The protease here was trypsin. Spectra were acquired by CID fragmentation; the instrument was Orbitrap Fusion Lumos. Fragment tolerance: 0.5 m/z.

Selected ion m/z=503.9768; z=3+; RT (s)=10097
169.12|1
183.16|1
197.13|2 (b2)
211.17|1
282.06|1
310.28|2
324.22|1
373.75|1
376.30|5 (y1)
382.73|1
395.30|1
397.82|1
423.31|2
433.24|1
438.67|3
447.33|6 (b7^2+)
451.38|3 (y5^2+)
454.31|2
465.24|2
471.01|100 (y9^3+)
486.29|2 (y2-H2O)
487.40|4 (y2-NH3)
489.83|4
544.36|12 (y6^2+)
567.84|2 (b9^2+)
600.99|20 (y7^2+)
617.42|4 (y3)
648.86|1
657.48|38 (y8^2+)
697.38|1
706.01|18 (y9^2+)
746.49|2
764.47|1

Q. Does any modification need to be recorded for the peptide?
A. Yes, the peptide bears a TMT 6/10/11-plex tag on K10.

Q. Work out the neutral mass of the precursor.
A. 1508.909 Da, which is the difference m/z − 1.00728 multiplied by 3.

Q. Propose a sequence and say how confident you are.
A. VPILWHFLQK[TMT6plex] (confidence 0.99)

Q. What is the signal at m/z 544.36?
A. Ion: y6^2+. m/z: 544.36. Corresponds to the last 6 residues (WHFLQK), charge 2+.

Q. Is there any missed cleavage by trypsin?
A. No missed sites.